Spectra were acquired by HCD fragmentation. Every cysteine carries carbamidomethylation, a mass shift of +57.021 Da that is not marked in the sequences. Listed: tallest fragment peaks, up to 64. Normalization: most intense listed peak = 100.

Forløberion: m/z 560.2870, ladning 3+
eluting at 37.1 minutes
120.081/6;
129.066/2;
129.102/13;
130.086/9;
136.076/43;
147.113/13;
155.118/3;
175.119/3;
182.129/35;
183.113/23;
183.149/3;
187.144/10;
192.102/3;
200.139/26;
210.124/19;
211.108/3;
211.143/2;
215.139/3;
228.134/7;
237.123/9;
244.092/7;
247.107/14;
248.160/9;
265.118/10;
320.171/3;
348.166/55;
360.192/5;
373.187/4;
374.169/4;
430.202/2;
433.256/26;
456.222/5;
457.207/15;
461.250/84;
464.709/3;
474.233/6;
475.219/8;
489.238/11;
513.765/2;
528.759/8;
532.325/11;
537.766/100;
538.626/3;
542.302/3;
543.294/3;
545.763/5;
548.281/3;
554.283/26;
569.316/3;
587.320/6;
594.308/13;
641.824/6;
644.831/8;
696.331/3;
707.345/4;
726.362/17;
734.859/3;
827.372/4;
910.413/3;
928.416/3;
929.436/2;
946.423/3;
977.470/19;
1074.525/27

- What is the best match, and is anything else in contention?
  - QVYTLPPSREEMTK | almost certain, 99%

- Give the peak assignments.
  537.766 is y(9)++, 136.076 is imm(Y), 1074.525 is y(9), 200.139 is a(2), 554.283 is p-H2O+++, 977.470 is y(8), 210.124 is b(2)-H2O, 726.362 is y(12)++, 247.107 is internal-YT-H2O, 594.308 is y(10)++, 147.113 is y(1), 129.102 is y(1)-H2O, 489.238 is y(8)++, 265.118 is internal-YT, 187.144 is internal-TL-CO, 237.123 is internal-YT-CO, 130.086 is y(1)-NH3, 248.160 is y(2), 528.759 is y(9)-H2O++, 475.219 is b(4)-NH3, 644.831 is y(11)++, 228.134 is b(2), 474.233 is b(4)-H2O, 587.320 is b(5)-H2O, 641.824 is b(11)-H2O++, 373.187 is b(3)-H2O, 374.169 is b(3)-NH3, 707.345 is b(12)-H2O++, 215.139 is internal-TL, 183.149 is internal-LP-CO, 211.108 is b(2)-NH3, 696.331 is internal-PPSREE, 211.143 is internal-LP

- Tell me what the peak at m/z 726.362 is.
  The peak at m/z 726.362 is the ion y(12)++, which here means the last 12 residues (YTLPPSREEMTK), charge 2+.

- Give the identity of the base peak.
  Assignment for m/z 537.766: y(9)++, i.e. the last 9 residues (PPSREEMTK), charge 2+.

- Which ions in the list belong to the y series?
  y1, y2, y8, y9, y10, y11 and y12.